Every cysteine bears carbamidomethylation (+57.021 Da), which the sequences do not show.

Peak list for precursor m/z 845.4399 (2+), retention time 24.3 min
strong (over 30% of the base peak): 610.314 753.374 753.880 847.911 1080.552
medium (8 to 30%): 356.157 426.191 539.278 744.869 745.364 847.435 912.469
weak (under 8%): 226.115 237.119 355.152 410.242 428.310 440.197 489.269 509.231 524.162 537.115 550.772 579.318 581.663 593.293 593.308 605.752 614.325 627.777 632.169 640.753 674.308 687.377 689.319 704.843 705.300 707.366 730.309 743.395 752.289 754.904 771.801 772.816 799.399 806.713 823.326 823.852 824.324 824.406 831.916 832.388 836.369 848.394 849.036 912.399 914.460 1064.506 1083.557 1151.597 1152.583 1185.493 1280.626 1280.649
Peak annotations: 410.242 is b4, 426.191 is int(PQEA), 539.278 is b5, 593.293 is b6-NH3, 610.314 is b6, 704.843 is y15(2+), 707.366 is b7, 744.869 is y16-NH3(2+), 745.364 is y16-NH3(2+) 13C, 753.374 is y16(2+), 753.880 is y16(2+) 13C, 912.469 is y10, 1080.552 is y12, 1151.597 is y13, 1280.649 is y14
Best match: ALPQEAPAPEASAVGGPK
Est. probability: 0.90
Alternative assignments: none
Calculated mass: 1688.8733 Da
Precursor mass error: -4.8 ppm
Matched intensity: 55%
Observed mass: 1688.865 Da
Order taken from the database: A1-L2, P9-K18

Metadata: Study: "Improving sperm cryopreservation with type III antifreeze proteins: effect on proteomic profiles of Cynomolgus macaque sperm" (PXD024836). Conditions of this sample: organism: Macaca fascicularis; material: sperm. Digestion of the proteins employed trypsin. What were the spectra measured on? timsTOF Pro.